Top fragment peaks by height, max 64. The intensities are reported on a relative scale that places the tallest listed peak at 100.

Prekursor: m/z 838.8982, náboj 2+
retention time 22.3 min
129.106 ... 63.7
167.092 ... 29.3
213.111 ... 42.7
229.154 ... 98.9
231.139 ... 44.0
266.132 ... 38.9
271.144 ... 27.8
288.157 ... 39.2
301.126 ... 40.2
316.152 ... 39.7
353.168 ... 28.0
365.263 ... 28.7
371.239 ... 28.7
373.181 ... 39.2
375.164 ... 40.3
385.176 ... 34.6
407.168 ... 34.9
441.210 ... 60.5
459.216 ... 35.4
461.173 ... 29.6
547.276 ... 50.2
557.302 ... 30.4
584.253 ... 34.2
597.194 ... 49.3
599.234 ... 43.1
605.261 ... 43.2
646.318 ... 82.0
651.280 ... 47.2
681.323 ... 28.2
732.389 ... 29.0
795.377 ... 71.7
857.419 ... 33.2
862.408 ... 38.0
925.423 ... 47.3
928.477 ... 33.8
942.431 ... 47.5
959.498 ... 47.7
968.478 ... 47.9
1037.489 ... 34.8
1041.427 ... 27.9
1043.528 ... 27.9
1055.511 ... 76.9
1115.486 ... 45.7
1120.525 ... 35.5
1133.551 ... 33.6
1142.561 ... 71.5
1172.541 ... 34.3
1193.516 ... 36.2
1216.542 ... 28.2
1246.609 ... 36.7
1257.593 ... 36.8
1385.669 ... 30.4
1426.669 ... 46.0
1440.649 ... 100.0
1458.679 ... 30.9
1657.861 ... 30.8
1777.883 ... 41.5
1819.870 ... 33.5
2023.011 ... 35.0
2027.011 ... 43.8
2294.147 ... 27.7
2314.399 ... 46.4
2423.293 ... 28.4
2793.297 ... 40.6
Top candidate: KYPNYEFISDNSIS
P(correct): 90%
Also possible: -
Modifications: none
Elemental formula: C76H109N17O26
Calculated monoisotopic mass: 1675.7730 Da
Precursor mass error: +5.3 ppm
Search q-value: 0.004
Organism: Homo sapiens
Assigned peaks:
795.377 → b6+
942.431 → b7+
1055.511 → b8+
1142.561 → b9+
1257.593 → b10+
1458.679 → b12+
288.157 → y3-H2O+
925.423 → b7-NH3+
1037.489 → b8-H2O+
1440.649 → b12-H2O+
316.152 → int(ISD)
651.280 → int(PNYEF)

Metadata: Species sampled: Homo sapiens. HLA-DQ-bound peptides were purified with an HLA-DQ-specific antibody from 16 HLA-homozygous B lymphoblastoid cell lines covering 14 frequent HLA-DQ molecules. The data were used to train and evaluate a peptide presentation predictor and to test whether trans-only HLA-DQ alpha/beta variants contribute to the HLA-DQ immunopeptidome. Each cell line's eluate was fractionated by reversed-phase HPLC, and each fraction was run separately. The samples were not digested with a protease. The instrument was TripleTOF 5600.